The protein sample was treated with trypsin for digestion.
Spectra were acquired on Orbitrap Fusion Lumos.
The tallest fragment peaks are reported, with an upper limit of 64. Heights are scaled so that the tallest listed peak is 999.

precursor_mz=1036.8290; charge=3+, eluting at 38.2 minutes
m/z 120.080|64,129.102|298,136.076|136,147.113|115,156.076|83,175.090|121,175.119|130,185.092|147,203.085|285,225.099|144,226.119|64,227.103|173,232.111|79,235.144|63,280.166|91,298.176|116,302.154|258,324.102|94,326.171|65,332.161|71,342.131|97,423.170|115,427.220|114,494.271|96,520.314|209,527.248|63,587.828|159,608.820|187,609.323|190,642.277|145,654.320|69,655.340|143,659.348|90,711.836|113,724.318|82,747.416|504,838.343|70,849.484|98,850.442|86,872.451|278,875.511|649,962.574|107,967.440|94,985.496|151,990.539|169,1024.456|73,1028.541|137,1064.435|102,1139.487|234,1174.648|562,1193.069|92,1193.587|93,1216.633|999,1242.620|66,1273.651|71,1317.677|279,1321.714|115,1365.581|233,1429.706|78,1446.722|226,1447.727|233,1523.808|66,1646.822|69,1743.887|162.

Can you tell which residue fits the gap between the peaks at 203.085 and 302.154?
The match is valine (V): gap 99.069, residue mass 99.068.

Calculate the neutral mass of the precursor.
3107.465 Da; that is (m/z − 1.00728) times 3.

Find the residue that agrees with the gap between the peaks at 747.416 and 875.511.
The residue matching the gap of 128.095 is lysine (K), residue mass 128.095.

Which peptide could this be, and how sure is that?
AMVYC[+57.0215]VKN[+0.9840]GDPEPSIETPEDKPNFTLR
Match probability: 0.98

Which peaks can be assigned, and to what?
175.119 [y1], 747.416 [y6], 875.511 [y7], 990.539 [y8], 1216.633 [y10], 608.820 [y10++], 1317.677 [y11], 659.348 [y11++], 1446.722 [y12], 1743.887 [y15], 872.451 [y15++], 985.496 [y17++], 1242.620 [y22++], 203.085 [b2], 302.154 [b3], 724.318 [b6], 967.440 [b8], 1024.456 [b9], 1139.487 [b10], 1365.581 [b12], 1429.706 [y12-NH3], 175.090 [a2], 185.092 [int PS], 227.103 [int PE], 280.166 [int PSI-H2O], 298.176 [int PSI], 324.102 [int YC[+57.0215]], 342.131 [int DPE], 423.170 [int VYC[+57.0215]], 427.220 [int EPSI], 120.080 [immonium F], 136.076 [immonium Y], 609.323 [y10++ iso1], 1447.727 [y12 iso1]